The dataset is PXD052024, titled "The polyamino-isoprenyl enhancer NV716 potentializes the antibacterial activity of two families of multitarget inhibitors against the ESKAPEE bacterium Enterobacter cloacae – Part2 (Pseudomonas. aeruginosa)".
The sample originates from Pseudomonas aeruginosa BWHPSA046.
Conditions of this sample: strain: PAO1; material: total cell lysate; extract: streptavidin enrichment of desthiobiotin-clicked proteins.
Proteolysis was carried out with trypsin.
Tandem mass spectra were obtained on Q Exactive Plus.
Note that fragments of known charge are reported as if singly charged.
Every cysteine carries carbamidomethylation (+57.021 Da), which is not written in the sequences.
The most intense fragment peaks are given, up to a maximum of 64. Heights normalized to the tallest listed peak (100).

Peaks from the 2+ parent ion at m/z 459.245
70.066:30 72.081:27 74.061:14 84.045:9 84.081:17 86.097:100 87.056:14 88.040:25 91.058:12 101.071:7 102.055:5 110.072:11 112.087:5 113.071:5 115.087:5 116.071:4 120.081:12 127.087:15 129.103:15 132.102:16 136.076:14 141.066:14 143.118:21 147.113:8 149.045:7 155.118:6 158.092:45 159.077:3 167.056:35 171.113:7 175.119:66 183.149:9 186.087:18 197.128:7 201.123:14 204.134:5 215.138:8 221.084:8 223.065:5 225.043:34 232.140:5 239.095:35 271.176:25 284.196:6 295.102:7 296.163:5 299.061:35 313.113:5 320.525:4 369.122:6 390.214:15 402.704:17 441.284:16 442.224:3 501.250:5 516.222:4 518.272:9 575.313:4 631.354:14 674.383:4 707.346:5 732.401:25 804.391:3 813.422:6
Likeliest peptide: NATLQWGK (prob. 99%)
Formula: C41H64N12O12
Calculated mass: 916.4767 Da
Matched intensity: 34%
Cleavages seen: 6 of 7
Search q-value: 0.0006
Stretches of unproven order: N1-A2
Peak assignments: 86.10 immonium L/I; 158.09 a2; 732.40 y6; 186.09 b2; 84.08 immonium K-17; 390.21 y3; 129.10 y1-18; 74.06 immonium T; 631.35 y5; 87.06 a1; 84.05 immonium Q-17; 518.27 y4; 147.11 y1; 101.07 immonium Q; 501.25 y4-17; 204.13 y2